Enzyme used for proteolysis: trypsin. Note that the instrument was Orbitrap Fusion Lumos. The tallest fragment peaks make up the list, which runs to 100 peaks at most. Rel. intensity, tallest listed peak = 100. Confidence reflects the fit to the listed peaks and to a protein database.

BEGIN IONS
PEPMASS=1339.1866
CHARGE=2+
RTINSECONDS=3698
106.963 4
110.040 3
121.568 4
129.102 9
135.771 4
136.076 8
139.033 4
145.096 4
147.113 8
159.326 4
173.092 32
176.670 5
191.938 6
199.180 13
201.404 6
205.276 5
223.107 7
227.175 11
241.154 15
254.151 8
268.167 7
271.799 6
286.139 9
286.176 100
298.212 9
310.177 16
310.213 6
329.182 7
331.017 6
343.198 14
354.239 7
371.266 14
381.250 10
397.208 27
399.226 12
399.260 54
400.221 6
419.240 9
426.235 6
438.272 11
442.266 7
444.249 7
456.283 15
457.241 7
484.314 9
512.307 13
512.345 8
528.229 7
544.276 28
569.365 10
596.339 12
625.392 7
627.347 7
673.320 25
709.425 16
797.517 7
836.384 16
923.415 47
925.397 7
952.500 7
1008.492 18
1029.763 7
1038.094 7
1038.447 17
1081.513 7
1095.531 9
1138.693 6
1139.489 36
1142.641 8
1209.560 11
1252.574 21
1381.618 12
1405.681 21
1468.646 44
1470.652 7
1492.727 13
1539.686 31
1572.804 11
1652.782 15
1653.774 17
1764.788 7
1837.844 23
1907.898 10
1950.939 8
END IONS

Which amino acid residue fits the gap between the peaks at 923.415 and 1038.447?
A difference of 115.032 is observed; it matches aspartate (D), residue mass 115.027.

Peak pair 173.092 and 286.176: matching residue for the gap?
The peaks are 113.084 apart, matching leucine or isoleucine (L/I) with residue mass 113.084.

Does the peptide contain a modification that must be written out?
Nope.

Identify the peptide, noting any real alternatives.
TAIILGTGLGQLASEITDSYEFSYK
Est. probability: 0.99

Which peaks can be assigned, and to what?
129.102 y1-H2O, 136.076 imm. Y, 145.096 a2, 147.113 y1, 173.092 b2, 199.180 internal II-CO, 227.175 internal II, 268.167 b3-H2O, 286.176 b3, 298.212 internal AII, 310.177 y2, 329.182 internal LGTG, 371.266 a4, 381.250 b4-H2O, 397.208 y3, 399.260 b4, 400.221 internal QLAS, 512.345 b5, 544.276 y4, 569.365 b6, 673.320 y5, 709.425 b8-H2O, 836.384 y6, 923.415 y7, 1038.447 y8, 1138.693 b12, 1139.489 y9, 1252.574 y10, 1381.618 y11, 1468.646 y12, 1539.686 y13, 1652.782 y14, 1653.774 y14 iso1, 1837.844 y16, 1950.939 y17
Another precursor seems to contribute: DGIILLFGNNESPVNSPANGYSPFR [z=2] - 286.139 b3, 399.226 b4, 419.240 y3, 512.307 b5, 625.392 b6, 1008.492 y9, 1209.560 y11, 1405.681 y13, 1492.727 y14